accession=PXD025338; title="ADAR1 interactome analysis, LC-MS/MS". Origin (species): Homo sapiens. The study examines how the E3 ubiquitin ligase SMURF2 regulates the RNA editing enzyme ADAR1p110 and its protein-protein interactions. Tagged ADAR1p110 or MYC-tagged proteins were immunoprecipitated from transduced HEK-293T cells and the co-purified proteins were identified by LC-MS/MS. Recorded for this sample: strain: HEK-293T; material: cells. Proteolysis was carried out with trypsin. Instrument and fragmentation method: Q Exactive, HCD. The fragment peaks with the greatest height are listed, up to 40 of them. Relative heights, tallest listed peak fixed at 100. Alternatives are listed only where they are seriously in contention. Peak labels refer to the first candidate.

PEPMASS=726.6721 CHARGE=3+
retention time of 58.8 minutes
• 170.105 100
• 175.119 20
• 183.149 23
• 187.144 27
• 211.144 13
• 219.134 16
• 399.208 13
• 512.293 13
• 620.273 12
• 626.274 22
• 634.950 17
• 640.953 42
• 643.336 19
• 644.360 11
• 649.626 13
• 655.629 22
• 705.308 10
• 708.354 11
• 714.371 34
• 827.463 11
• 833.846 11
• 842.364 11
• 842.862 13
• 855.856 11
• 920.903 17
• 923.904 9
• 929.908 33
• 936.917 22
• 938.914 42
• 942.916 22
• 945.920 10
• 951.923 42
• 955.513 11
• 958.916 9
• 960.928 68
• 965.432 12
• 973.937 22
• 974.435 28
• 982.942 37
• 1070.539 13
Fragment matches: y1 +R = 175.119; y3 +SH = 399.208; y4 +L = 512.293; y5 +M = 643.336; y6 +A = 714.371; y7 +I = 827.463; y8 +Q = 955.513; a2 = 187.144
Potential peptides:
  TLPLTGSTFHDQIAMLSHR + an iron(III) ion in place of three protons (+52.911 Da) (site open): 40%